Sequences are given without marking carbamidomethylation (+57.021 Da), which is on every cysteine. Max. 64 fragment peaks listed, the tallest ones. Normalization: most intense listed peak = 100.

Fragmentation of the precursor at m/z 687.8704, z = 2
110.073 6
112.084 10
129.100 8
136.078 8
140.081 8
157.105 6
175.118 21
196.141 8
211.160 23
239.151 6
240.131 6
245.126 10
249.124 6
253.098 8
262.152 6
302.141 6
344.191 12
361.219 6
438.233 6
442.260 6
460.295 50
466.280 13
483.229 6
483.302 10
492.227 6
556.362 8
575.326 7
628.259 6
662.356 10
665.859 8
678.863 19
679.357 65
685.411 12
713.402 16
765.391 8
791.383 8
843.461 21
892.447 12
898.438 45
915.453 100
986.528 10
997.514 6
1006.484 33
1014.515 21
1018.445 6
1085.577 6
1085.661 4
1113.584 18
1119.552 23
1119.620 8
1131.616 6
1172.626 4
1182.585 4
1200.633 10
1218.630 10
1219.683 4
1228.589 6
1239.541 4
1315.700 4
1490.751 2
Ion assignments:
- 175.118: y_1+ +R
- 262.152: y_2+ +S
- 361.219: y_3+ +V
- 460.295: y_4+ +V
- 575.326: y_5+ +D
- 662.356: y_6+ +S
- 791.383: y_7+ +E
- 892.447: y_8+ +T
- 1006.484: y_9+ +N
- 1119.552: y_10+ +L
- 1218.630: y_11+ +V
- 483.302: b_4+
- 713.402: b_6+ +TE
- 915.453: b_8+ +SD
- 1014.515: b_9+ +V
- 1113.584: b_10+ +V
- 1200.633: b_11+ +S
- 245.126: y_2-NH3+
- 344.191: y_3-NH3+
- 239.151: b_2-NH3+
- 466.280: b_4-NH3+
- 898.438: b_8-NH3+
- 997.514: b_9-NH3+
- 986.528: a_9+
- 1172.626: a_11+
- 678.863: precursor-H2O++
- 679.357: precursor-NH3++
What it could be:
1. RVLNTESDVVSR 99%
Elemental formula: C56H99N19O21 | Calculated mass: 1373.7263 Da | Explained intensity: 70% | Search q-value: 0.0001 | Observed mass: 1373.726 Da | Stretches of unproven order: none

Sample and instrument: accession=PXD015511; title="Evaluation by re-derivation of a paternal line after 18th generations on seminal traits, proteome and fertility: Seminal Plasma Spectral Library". The specimen is from Oryctolagus cuniculus. Experimental condition: strain: paternal line R; material: seminal plasma; extract: 1D SDS-PAGE gel slices, in-gel trypsin digest. enzyme=trypsin. MS/MS acquired on TripleTOF 5600.